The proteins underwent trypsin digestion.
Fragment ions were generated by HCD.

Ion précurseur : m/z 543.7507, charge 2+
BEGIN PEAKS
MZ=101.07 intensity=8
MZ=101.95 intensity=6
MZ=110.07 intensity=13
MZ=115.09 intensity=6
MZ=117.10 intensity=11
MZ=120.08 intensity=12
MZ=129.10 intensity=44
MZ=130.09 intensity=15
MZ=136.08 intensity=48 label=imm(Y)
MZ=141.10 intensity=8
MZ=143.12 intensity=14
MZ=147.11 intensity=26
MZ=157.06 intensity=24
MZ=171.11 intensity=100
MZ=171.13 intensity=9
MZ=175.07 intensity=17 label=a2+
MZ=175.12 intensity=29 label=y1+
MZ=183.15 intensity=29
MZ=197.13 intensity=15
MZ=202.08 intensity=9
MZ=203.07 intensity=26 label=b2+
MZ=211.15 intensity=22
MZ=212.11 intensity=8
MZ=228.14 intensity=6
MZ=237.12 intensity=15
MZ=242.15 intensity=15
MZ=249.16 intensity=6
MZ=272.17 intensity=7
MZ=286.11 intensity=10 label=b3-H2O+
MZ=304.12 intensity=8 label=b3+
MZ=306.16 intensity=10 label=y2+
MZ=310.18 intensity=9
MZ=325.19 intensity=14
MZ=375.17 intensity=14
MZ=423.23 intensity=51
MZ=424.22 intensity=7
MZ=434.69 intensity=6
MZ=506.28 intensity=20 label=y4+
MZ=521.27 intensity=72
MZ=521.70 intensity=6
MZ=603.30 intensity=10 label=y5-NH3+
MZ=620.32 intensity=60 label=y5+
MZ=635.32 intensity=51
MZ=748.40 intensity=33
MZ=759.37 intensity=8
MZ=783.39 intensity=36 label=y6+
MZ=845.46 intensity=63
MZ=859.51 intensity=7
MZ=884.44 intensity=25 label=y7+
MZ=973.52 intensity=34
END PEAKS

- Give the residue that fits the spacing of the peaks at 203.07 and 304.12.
  Observed 101.05, residue mass 101.05, matched to threonine (T).

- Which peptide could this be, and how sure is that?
  SDTYNSIMR [almost certain]
Likely co-fragmented peptide: IGAPLNPNYK/2 at m/z 543.80, with 147.11: y1+, 171.11: b2+, 242.15: b3+, 310.18: y2+, 424.22: y3+, 521.27: y4+, 635.32: y5+, 748.40: y6+, 845.46: y7+, 973.52: y9+